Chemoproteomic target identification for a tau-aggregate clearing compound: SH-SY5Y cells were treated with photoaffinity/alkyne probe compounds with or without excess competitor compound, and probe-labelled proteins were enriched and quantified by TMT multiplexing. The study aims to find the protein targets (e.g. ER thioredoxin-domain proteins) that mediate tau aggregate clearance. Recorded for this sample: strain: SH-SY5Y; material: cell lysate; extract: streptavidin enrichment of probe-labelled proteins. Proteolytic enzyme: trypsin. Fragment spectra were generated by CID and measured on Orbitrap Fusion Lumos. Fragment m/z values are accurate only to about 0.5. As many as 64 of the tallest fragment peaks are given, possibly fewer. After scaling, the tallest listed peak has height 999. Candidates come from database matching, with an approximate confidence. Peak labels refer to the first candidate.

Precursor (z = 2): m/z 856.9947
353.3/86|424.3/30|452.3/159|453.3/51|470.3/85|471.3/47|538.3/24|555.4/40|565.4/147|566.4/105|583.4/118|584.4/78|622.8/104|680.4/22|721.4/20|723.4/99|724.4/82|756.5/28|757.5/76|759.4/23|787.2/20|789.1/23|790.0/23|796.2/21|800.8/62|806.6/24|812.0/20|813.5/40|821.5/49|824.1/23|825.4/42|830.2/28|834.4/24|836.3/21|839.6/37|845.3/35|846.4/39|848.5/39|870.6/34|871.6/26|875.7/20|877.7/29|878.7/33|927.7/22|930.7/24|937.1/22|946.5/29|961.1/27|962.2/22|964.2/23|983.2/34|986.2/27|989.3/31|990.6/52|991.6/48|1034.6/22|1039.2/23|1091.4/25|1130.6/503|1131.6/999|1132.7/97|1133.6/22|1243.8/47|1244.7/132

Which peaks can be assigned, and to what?
b4-H2O+ at 353.3, b5-H2O+ at 452.3, b5+ at 470.3, a6+ at 555.4, b6-H2O+ at 565.4, b6+ at 583.4, y8++ at 622.8, b7+ at 680.4, y4+ at 723.4, y12++ at 813.5, y5+ at 870.6, b9+ at 990.6, y7+ at 1130.6, y8+ at 1243.8

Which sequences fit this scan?
SIIGVIPYFPYSK(+229.16)
Match confidence: 0.99

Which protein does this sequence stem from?
Phosphoribosyl pyrophosphate synthase-associated protein 2 (PRPSAP2, O60256), residues 103 to 115.

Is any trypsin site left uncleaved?
There are none.

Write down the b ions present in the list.
b5, b6, b7 and b9.

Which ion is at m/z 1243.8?
The signal at m/z 1243.8 is annotated y8+: the last 8 residues (IPYFPYSK), charge 1+.